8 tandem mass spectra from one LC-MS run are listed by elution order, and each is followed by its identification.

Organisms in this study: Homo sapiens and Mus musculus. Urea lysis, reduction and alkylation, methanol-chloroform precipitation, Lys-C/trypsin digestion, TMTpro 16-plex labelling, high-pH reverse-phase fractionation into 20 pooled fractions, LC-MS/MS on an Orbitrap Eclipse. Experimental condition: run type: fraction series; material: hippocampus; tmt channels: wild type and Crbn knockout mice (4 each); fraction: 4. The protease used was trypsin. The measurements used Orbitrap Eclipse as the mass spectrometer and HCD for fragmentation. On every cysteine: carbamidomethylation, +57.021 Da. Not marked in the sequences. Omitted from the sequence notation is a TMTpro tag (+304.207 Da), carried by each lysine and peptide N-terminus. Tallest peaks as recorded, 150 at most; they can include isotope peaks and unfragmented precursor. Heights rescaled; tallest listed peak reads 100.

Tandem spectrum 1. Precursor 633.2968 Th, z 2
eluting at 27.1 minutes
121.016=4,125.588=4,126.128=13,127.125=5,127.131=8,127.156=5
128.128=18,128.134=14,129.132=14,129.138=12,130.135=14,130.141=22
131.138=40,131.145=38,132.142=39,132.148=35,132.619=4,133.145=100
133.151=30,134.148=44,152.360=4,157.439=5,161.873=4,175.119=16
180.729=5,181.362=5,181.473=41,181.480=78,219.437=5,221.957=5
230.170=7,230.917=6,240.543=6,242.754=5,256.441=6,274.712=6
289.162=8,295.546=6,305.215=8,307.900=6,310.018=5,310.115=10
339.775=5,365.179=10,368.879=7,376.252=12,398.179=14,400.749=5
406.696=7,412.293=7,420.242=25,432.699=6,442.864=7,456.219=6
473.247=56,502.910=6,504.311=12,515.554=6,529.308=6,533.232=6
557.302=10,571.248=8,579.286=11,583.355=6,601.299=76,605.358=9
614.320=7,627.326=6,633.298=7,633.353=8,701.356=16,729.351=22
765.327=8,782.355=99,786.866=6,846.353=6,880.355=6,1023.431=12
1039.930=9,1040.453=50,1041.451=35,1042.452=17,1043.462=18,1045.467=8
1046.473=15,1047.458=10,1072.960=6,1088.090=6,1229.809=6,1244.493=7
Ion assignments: 126.128 reporter ion, 127.125 reporter ion, 127.131 reporter ion, 128.128 reporter ion, 128.134 reporter ion, 129.132 reporter ion, 129.138 reporter ion, 130.135 reporter ion, 130.141 reporter ion, 131.138 reporter ion, 131.145 reporter ion, 132.142 reporter ion, 132.148 reporter ion, 133.145 reporter ion, 133.151 reporter ion, 134.148 reporter ion, 175.119 y1, 289.162 y2, 305.215 whole tag, 365.179 b4²⁺, 420.242 b1, 473.247 y4-CH4SO, 529.308 a2, 557.302 b2, 601.299 precursor-CH4SO²⁺, 614.320 b3, 633.298 precursor²⁺, 701.356 a4, 729.351 b4, 782.355 y7-CH4SO, 846.353 y7
Likeliest peptide: DHGDM(+15.99)TNR - probable, 90%
Mods: oxidation on M5
Intensity explained: 57%
Observed mass: 1264.579 Da

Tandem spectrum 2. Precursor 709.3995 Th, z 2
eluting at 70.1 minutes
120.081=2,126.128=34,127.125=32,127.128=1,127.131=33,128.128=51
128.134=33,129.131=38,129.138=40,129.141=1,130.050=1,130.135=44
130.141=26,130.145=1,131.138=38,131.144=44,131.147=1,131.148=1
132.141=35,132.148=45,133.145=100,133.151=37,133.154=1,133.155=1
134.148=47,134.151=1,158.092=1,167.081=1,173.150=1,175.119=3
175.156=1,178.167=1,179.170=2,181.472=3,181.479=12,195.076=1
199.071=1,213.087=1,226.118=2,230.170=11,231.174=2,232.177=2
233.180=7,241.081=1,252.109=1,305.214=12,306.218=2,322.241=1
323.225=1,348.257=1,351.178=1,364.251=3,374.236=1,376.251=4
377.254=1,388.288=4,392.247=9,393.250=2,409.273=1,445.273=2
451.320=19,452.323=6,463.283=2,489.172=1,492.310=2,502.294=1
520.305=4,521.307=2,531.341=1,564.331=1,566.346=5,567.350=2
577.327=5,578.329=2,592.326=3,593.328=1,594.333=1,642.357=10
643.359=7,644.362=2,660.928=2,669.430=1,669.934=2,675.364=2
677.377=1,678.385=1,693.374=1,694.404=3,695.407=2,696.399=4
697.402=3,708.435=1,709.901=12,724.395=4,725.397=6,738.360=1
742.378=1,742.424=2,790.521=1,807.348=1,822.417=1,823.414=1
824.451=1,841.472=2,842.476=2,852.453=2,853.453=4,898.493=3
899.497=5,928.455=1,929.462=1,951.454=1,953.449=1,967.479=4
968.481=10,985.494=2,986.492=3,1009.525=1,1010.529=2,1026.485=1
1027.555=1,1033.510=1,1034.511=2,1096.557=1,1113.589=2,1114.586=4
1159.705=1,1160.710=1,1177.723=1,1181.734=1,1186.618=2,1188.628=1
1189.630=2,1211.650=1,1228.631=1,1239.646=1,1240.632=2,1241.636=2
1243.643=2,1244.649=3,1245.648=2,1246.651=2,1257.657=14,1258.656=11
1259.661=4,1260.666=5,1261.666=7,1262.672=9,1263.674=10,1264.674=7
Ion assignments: 120.081 immonium F, 126.128 reporter ion, 127.125 reporter ion, 127.128 reporter ion, 127.131 reporter ion, 128.128 reporter ion, 128.134 reporter ion, 129.131 reporter ion, 129.138 reporter ion, 129.141 reporter ion, 130.135 reporter ion, 130.141 reporter ion, 130.145 reporter ion, 131.138 reporter ion, 131.144 reporter ion, 131.147 reporter ion, 131.148 reporter ion, 132.141 reporter ion, 132.148 reporter ion, 133.145 reporter ion, 133.151 reporter ion, 133.154 reporter ion, 133.155 reporter ion, 134.148 reporter ion, 134.151 reporter ion, 305.214 whole tag, 306.218 whole tag iso1, 364.251 a1, 392.247 b1, 393.250 b1 iso1, 451.320 y1, 452.323 y1 iso1, 492.310 a2, 502.294 b2-H2O, 520.305 b2, 521.307 b2 iso1, 566.346 y2, 567.350 y2 iso1, 577.327 b3, 578.329 b3 iso1, 677.377 y3-NH3, 694.404 y3, 695.407 y3 iso1, 696.399 a4, 697.402 a4 iso1, 724.395 b4, 824.451 y4-NH3, 841.472 y4, 842.476 y4 iso1, 852.453 b5, 898.493 y5, 967.479 b6, 1009.525 y6-NH3
Likeliest peptide: SQGFQDK - secure, 99%
Mods: only the fixed ones
Intensity explained: 75%
Observed mass: 1416.784 Da

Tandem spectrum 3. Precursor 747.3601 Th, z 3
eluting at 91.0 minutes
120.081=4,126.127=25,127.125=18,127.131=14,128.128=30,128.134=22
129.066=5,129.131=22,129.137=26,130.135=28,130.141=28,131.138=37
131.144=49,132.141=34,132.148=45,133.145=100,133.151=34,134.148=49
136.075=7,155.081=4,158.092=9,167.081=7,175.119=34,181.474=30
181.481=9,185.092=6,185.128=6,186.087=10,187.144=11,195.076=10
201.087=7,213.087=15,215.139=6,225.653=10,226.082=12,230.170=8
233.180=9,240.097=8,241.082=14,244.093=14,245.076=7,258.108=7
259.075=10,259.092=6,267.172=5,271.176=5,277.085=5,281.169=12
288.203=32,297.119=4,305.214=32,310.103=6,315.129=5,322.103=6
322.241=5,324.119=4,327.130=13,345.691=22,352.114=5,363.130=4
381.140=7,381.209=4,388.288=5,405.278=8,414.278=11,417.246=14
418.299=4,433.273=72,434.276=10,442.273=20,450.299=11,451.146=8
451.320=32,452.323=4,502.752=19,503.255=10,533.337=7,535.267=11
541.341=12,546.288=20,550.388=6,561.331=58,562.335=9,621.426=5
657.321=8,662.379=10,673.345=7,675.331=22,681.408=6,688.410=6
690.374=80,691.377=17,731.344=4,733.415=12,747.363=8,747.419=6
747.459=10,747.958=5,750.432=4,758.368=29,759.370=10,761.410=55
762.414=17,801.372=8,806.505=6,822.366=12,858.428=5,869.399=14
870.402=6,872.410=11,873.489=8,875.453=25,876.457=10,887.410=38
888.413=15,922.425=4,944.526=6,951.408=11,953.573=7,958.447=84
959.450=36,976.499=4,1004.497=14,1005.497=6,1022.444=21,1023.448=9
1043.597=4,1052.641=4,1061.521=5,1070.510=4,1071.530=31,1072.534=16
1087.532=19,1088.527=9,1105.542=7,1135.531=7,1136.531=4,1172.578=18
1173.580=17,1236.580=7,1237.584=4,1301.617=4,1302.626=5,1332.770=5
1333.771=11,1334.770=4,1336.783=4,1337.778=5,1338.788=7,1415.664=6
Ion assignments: 126.127 reporter ion, 127.125 reporter ion, 127.131 reporter ion, 128.128 reporter ion, 128.134 reporter ion, 129.131 reporter ion, 129.137 reporter ion, 130.135 reporter ion, 130.141 reporter ion, 131.138 reporter ion, 131.144 reporter ion, 132.141 reporter ion, 132.148 reporter ion, 133.145 reporter ion, 133.151 reporter ion, 134.148 reporter ion, 158.092 y1-NH3, 175.119 y1, 185.128 internal LA, 186.087 internal AN, 187.144 internal TL-CO, 201.087 internal EA, 215.139 internal TL, 226.082 internal NE-H2O, 240.097 internal QE-H2O, 241.082 internal EE-H2O, 244.093 internal NE, 258.108 internal QE, 259.075 internal EM(+15.99)-H2O, 259.092 internal EE, 271.176 y2-NH3, 277.085 internal EM(+15.99), 288.203 y2, 297.119 internal EAN-H2O, 305.214 whole tag, 315.129 internal EAN, 405.278 a1, 417.246 y3, 433.273 b1, 434.276 b1 iso1, 533.337 a2, 546.288 y4, 561.331 b2, 562.335 b2 iso1, 657.321 y5-H2O, 662.379 a3, 673.345 b3-NH3, 675.331 y5, 690.374 b3, 691.377 b3 iso1, 733.415 a4, 747.363 precursor³⁺, 758.368 y6-CH4SO, 759.370 y6-CH4SO iso1, 761.410 b4, 762.414 b4 iso1, 822.366 y6, 858.428 b5-NH3, 875.453 b5, 876.457 b5 iso1, 887.410 y7-CH4SO, 888.413 y7-CH4SO iso1, 951.408 y7, 958.447 y8-CH4SO, 959.450 y8-CH4SO iso1, 976.499 a6, 1004.497 b6, 1005.497 b6 iso1, 1022.444 y8, 1023.448 y8 iso1, 1071.530 y9-CH4SO, 1072.534 y9-CH4SO iso1, 1087.532 b7-H2O, 1088.527 b7-H2O iso1, 1105.542 b7, 1135.531 y9, 1136.531 y9 iso1, 1172.578 y10-CH4SO, 1173.580 y10-CH4SO iso1, 1236.580 y10, 1237.584 y10 iso1, 1301.617 y11-CH4SO, 1302.626 y11-CH4SO iso1, 1415.664 y12-CH4SO
Likeliest peptide: QQEANETLAEM(+15.99)EEELR - secure, 99%
Mods: oxidation on M11
Intensity explained: 76%
Observed mass: 2239.058 Da

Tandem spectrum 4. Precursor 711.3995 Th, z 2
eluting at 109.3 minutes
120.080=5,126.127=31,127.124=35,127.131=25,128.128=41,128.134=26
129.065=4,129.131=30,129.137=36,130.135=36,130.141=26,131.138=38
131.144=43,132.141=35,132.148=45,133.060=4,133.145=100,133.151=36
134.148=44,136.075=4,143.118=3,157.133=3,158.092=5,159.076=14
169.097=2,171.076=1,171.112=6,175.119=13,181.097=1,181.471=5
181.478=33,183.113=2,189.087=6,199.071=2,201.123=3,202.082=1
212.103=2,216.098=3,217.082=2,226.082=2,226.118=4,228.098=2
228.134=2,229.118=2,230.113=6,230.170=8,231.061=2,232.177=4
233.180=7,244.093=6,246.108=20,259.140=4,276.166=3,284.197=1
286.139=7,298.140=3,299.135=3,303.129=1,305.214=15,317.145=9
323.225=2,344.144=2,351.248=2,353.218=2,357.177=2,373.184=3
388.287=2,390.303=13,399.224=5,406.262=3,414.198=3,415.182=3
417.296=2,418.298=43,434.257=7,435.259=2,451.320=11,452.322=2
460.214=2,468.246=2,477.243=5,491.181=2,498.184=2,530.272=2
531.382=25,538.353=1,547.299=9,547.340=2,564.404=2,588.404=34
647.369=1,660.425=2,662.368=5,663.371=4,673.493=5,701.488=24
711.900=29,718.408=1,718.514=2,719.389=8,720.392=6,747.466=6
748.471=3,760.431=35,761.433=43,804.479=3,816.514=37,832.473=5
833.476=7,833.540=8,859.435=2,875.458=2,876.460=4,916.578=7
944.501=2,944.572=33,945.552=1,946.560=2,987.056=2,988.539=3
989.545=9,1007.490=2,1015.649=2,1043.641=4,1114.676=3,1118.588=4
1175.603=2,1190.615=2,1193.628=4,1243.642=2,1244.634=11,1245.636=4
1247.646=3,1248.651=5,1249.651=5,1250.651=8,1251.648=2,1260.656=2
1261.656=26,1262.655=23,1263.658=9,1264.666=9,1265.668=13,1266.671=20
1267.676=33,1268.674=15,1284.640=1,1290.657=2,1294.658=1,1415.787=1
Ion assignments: 126.127 reporter ion, 127.124 reporter ion, 127.131 reporter ion, 128.128 reporter ion, 128.134 reporter ion, 129.131 reporter ion, 129.137 reporter ion, 130.135 reporter ion, 130.141 reporter ion, 131.138 reporter ion, 131.144 reporter ion, 132.141 reporter ion, 132.148 reporter ion, 133.145 reporter ion, 133.151 reporter ion, 134.148 reporter ion, 158.092 y1-NH3, 175.119 y1, 259.140 y2-NH3, 276.166 y2, 305.214 whole tag, 373.184 y3-NH3, 406.262 a1, 434.257 b1, 435.259 b1 iso1, 460.214 y4-NH3, 477.243 y4, 547.340 b2, 662.368 b3, 663.371 b3 iso1, 719.389 b4, 720.392 b4 iso1, 760.431 y7, 804.479 a5, 832.473 b5, 875.458 y8, 945.552 b6, 988.539 y9
Likeliest peptide: ELDGLLSNTR - probable, 90%
Mods: only the fixed ones
Intensity explained: 49%
Species: Mus musculus
Observed mass: 1420.784 Da

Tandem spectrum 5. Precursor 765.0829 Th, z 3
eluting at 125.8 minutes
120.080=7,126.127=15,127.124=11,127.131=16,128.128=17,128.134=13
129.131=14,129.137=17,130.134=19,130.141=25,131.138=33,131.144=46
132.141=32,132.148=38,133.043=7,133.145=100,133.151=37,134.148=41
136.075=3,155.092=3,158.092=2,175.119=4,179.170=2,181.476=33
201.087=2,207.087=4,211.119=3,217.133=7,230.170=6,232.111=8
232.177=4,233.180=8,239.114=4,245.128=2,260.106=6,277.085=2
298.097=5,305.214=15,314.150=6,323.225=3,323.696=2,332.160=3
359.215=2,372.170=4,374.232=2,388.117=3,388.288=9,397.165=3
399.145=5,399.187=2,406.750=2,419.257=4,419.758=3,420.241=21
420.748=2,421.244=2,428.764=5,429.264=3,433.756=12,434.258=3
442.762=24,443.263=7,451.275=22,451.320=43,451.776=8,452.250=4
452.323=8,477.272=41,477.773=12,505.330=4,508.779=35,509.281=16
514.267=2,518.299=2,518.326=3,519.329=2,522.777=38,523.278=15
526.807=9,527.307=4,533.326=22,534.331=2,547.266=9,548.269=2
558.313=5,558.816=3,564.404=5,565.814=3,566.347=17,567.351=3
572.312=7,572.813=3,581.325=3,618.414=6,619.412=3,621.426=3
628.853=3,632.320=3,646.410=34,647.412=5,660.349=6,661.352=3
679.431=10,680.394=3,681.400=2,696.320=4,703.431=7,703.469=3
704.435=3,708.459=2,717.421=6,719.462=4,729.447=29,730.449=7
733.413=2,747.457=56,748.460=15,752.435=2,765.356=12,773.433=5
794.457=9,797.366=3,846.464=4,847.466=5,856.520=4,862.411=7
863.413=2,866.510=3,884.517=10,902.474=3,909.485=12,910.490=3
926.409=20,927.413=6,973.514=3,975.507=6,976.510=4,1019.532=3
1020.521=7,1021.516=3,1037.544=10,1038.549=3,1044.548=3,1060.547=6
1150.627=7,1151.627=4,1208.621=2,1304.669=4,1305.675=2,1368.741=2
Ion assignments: 126.127 reporter ion, 127.124 reporter ion, 127.131 reporter ion, 128.128 reporter ion, 128.134 reporter ion, 129.131 reporter ion, 129.137 reporter ion, 130.134 reporter ion, 130.141 reporter ion, 131.138 reporter ion, 131.144 reporter ion, 132.141 reporter ion, 132.148 reporter ion, 133.043 immonium C(cam), 133.145 reporter ion, 133.151 reporter ion, 134.148 reporter ion, 211.119 internal TH-CO, 232.111 internal CV-CO, 239.114 internal TH, 260.106 internal CV, 298.097 internal HC, 305.214 whole tag, 397.165 internal HCV, 399.145 internal THC, 420.241 b1, 421.244 b1 iso1, 433.756 b5-H2O²⁺, 434.258 b5-H2O²⁺ iso1, 442.762 b5²⁺, 443.263 b5²⁺ iso1, 451.320 y1, 452.323 y1 iso1, 505.330 a2, 522.777 b6²⁺, 523.278 b6²⁺ iso1, 533.326 b2, 534.331 b2 iso1, 566.347 y2, 567.351 y2 iso1, 572.312 b7²⁺, 572.813 b7²⁺ iso1, 618.414 a3, 619.412 a3 iso1, 628.853 b8²⁺, 646.410 b3, 647.412 b3 iso1, 679.431 y3, 719.462 a4, 729.447 b4-H2O, 730.449 b4-H2O iso1, 747.457 b4, 748.460 b4 iso1, 794.457 y4, 856.520 a5, 866.510 b5-H2O, 884.517 b5, 909.485 y5, 910.490 y5 iso1, 1019.532 y6-H2O, 1020.521 y6-NH3, 1021.516 y6-NH3 iso1, 1037.544 y6, 1038.549 y6 iso1, 1044.548 b6, 1150.627 y7, 1151.627 y7 iso1
Likeliest peptide: DLLTHCVIQDDLDK - secure, 99%
Mods: only the fixed ones
Intensity explained: 68%
Species: Mus musculus
Observed mass: 2292.227 Da
Probably co-isolated: NVQAEEM(+15.99)VEFSSGLK, 3+, precursor 764.74. Ions: 518.326 b2, 564.404 y2, 621.426 y3, 708.459 y4, 717.421 b4, 846.464 b5, 975.507 b6

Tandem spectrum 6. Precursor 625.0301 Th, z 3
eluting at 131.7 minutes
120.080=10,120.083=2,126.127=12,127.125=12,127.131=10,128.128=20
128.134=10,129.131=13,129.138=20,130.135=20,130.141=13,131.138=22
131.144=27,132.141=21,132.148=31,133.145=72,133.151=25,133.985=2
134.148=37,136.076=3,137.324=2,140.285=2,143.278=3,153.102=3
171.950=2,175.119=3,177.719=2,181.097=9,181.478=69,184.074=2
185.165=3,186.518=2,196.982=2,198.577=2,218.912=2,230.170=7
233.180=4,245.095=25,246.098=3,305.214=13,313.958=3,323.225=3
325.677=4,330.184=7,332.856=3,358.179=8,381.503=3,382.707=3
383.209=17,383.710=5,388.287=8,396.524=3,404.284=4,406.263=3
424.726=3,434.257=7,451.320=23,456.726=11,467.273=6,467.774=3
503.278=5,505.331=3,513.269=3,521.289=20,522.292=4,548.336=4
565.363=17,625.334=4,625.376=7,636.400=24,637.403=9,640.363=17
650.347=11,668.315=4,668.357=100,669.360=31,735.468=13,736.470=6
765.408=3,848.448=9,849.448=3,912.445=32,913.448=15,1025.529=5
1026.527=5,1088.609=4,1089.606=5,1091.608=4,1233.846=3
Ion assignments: 120.080 immonium F, 126.127 reporter ion, 127.125 reporter ion, 127.131 reporter ion, 128.128 reporter ion, 128.134 reporter ion, 129.131 reporter ion, 129.138 reporter ion, 130.135 reporter ion, 130.141 reporter ion, 131.138 reporter ion, 131.144 reporter ion, 132.141 reporter ion, 132.148 reporter ion, 133.145 reporter ion, 133.151 reporter ion, 134.148 reporter ion, 245.095 internal PM(+15.99), 246.098 internal PM(+15.99) iso1, 305.214 whole tag, 358.179 internal PM(+15.99)I, 406.263 a1, 434.257 b1, 451.320 y1, 503.278 b2-H2O, 521.289 b2, 522.292 b2 iso1, 548.336 y2-NH3, 565.363 y2, 636.400 y3, 637.403 y3 iso1, 640.363 a3, 650.347 b3-H2O, 668.357 b3, 669.360 b3 iso1, 735.468 y4, 736.470 y4 iso1, 765.408 b4, 848.448 b5-CH4SO, 849.448 b5-CH4SO iso1, 912.445 b5, 913.448 b5 iso1, 1025.529 b6, 1026.527 b6 iso1
Likeliest peptide: ESFPM(+15.99)ILVANK - secure, 99%
Mods: oxidation on M5
Intensity explained: 76%
Observed mass: 1872.068 Da

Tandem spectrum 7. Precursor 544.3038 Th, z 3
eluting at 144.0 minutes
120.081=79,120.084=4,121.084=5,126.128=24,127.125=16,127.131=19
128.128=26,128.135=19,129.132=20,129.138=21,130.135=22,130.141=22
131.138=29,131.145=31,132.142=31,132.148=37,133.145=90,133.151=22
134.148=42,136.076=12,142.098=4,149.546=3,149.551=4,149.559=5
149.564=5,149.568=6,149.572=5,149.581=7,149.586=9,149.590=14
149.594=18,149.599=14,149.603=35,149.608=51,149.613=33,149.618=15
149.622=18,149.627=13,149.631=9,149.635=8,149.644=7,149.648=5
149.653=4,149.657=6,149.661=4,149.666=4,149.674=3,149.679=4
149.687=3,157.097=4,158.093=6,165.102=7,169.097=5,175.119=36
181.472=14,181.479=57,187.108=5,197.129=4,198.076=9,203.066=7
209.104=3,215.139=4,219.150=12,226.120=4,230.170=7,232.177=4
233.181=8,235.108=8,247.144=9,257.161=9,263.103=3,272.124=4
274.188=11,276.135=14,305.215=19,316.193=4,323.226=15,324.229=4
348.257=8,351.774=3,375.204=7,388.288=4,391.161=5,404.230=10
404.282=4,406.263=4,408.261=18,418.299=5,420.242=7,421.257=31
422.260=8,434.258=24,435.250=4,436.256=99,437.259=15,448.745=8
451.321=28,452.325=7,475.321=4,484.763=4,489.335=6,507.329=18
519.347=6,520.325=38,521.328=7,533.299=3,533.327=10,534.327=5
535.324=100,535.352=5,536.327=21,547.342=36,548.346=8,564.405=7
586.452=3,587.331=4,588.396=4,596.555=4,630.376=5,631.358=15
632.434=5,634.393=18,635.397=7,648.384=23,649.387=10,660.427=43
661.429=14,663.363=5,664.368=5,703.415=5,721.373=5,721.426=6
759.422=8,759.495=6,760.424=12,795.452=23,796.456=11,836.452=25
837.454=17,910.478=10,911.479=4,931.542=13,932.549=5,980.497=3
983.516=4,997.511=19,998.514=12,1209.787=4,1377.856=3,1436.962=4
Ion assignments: 120.081 immonium F, 121.084 immonium F iso1, 126.128 reporter ion, 127.125 reporter ion, 127.131 reporter ion, 128.128 reporter ion, 128.135 reporter ion, 129.132 reporter ion, 129.138 reporter ion, 130.135 reporter ion, 130.141 reporter ion, 131.138 reporter ion, 131.145 reporter ion, 132.142 reporter ion, 132.148 reporter ion, 133.145 reporter ion, 133.151 reporter ion, 134.148 reporter ion, 158.093 y1-NH3, 169.097 internal VS-H2O, 175.119 y1, 187.108 internal VS, 203.066 internal SD, 219.150 internal VF-CO, 235.108 internal DF-CO, 247.144 internal VF, 257.161 y2-NH3, 263.103 internal DF, 274.188 y2, 276.135 internal FQ, 305.215 whole tag, 375.204 internal FQV, 391.161 internal DFQ, 404.230 y3-NH3, 408.261 a1, 421.257 y3, 422.260 y3 iso1, 436.256 b1, 437.259 b1 iso1, 507.329 a2, 520.325 y4, 521.328 y4 iso1, 535.324 b2, 536.327 b2 iso1, 631.358 y5-NH3, 634.393 b3, 635.397 b3 iso1, 648.384 y5, 649.387 y5 iso1, 703.415 b4-H2O, 721.426 b4, 795.452 y6, 796.456 y6 iso1, 836.452 b5, 837.454 b5 iso1, 910.478 y7, 911.479 y7 iso1, 983.516 b6, 997.511 y8, 998.514 y8 iso1
Likeliest peptide: MVVSDFQVFVR - secure, 99%
Mods: only the fixed ones
Intensity explained: 60%
Species: Mus musculus
Observed mass: 1629.890 Da

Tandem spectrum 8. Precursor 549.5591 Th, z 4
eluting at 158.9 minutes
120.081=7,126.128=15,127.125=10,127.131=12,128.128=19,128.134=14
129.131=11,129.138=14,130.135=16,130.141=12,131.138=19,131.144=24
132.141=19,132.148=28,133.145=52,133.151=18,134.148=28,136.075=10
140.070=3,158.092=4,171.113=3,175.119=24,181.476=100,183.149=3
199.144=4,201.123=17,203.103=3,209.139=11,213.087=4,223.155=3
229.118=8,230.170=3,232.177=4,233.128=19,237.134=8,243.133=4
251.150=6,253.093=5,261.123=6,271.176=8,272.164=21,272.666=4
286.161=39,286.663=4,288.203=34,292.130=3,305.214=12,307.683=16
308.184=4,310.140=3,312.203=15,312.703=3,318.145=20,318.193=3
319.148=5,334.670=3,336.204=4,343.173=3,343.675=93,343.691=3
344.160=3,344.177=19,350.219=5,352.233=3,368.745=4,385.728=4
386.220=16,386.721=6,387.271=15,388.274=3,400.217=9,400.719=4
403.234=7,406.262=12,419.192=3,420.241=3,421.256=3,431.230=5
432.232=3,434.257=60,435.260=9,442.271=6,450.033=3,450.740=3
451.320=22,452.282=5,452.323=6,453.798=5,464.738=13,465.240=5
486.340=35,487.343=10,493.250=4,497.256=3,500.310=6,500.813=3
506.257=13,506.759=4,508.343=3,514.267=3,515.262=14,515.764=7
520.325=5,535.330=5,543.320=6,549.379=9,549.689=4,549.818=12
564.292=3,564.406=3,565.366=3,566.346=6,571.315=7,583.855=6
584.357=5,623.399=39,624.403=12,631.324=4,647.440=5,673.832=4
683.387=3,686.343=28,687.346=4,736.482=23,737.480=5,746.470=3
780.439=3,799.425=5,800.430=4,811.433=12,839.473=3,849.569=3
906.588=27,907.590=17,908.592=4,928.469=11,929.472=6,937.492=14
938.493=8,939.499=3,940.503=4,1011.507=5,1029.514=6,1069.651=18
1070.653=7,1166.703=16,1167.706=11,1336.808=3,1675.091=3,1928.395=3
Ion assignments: 126.128 reporter ion, 127.125 reporter ion, 127.131 reporter ion, 128.128 reporter ion, 128.134 reporter ion, 129.131 reporter ion, 129.138 reporter ion, 130.135 reporter ion, 130.141 reporter ion, 131.138 reporter ion, 131.144 reporter ion, 132.141 reporter ion, 132.148 reporter ion, 133.145 reporter ion, 133.151 reporter ion, 134.148 reporter ion, 136.075 immonium Y, 158.092 y1-NH3, 171.113 internal GL, 175.119 y1, 199.144 internal VV, 201.123 internal DI-CO, 209.139 internal HV-CO, 223.155 internal LH-CO, 229.118 internal DI, 233.128 internal PY-CO, 237.134 internal HV, 243.133 internal IE, 251.150 internal LH, 253.093 internal HD, 261.123 internal PY, 271.176 y2-NH3, 286.161 b2²⁺, 286.663 b2²⁺ iso1, 288.203 y2, 305.214 whole tag, 312.203 y5²⁺, 312.703 y5²⁺ iso1, 318.145 internal PYG, 319.148 internal PYG iso1, 334.670 b3-H2O²⁺, 336.204 internal HVV, 343.675 b3²⁺, 344.177 b3²⁺ iso1, 350.219 internal LHV, 368.745 y6²⁺, 387.271 y3, 388.274 y3 iso1, 400.217 b4²⁺, 400.719 b4²⁺ iso1, 406.262 a1, 419.192 internal TPYG, 421.256 internal GLLH, 431.230 internal PYGL, 432.232 internal PYGL iso1, 434.257 b1, 435.260 b1 iso1, 453.798 y8²⁺, 464.738 b5²⁺, 465.240 b5²⁺ iso1, 486.340 y4, 487.343 y4 iso1, 506.257 b6-H2O²⁺, 506.759 b6-H2O²⁺ iso1, 515.262 b6²⁺, 515.764 b6²⁺ iso1, 535.330 y9²⁺, 543.320 a2, 571.315 b2, 583.855 y10²⁺, 584.357 y10²⁺ iso1, 623.399 y5, 624.403 y5 iso1, 673.832 b9²⁺, 686.343 b3, 687.346 b3 iso1, 736.482 y6, 737.480 y6 iso1, 799.425 b4, 800.430 b4 iso1, 849.569 y7, 906.588 y8, 907.590 y8 iso1, 908.592 y8 iso2, 928.469 b5, 929.472 b5 iso1, 1011.507 b6-H2O, 1029.514 b6, 1069.651 y9, 1070.653 y9 iso1, 1166.703 y10, 1167.706 y10 iso1
Likeliest peptide: EHDIETPYGLLHVVIR - secure, 99%
Mods: only the fixed ones
Intensity explained: 75%
Observed mass: 2194.207 Da